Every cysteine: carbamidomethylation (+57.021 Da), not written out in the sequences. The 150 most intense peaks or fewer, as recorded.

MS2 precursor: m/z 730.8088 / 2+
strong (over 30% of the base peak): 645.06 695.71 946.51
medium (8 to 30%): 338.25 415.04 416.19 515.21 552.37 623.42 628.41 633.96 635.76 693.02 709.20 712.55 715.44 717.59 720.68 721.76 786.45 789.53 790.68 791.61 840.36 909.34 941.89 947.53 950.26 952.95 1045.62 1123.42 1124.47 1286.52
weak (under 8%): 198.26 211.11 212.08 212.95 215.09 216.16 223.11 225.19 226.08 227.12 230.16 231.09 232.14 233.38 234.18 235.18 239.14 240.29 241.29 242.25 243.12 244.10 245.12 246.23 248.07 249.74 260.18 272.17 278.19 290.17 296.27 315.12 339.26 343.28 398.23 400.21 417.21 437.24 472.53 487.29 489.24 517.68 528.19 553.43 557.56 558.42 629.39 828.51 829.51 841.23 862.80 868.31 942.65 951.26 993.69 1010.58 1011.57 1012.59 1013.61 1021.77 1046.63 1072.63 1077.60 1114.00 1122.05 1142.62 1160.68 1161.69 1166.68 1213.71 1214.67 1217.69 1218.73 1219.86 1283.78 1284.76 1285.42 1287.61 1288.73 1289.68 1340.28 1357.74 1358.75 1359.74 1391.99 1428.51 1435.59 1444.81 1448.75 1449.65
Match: [Carbamyl]-EAGDVCYADVYR (very likely)
Mods: carbamylation on the N-terminus
Formula: C61H89N17O23S
Explained intensity: 44%
Bonds covered: 11 of 11
Neutral mass: 1459.603 Da
Order taken from the database: none
Peak annotations: 244.10 is b2 | 338.25 is y2 | 416.19 is b4 | 417.21 is b4 M+1 | 437.24 is y3 | 487.29 is a5 | 515.21 is b5 | 552.37 is y4 | 553.43 is y4 M+1 | 623.42 is y5 | 645.06 is y11(2+) | 786.45 is y6 | 909.34 is b8 | 946.51 is y7 | 947.53 is y7 M+1 | 1045.62 is y8 | 1046.63 is y8 M+1 | 1123.42 is b10 | 1124.47 is b10 M+1 | 1160.68 is y9 | 1161.69 is y9 M+1 | 1217.69 is y10 | 1218.73 is y10 M+1 | 1286.52 is b11 | 1287.61 is b11 M+1 | 1288.73 is y11 | 1289.68 is y11 M+1

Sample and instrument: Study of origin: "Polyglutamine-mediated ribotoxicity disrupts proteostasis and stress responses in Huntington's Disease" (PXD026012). The study's record names Homo sapiens and Mus musculus. Conditions of this sample: method: CID, ion trap MS/MS peak list (MaxQuant). Proteins were proteolysed with trypsin. MS2 resolution: low (0.5 m/z tolerance).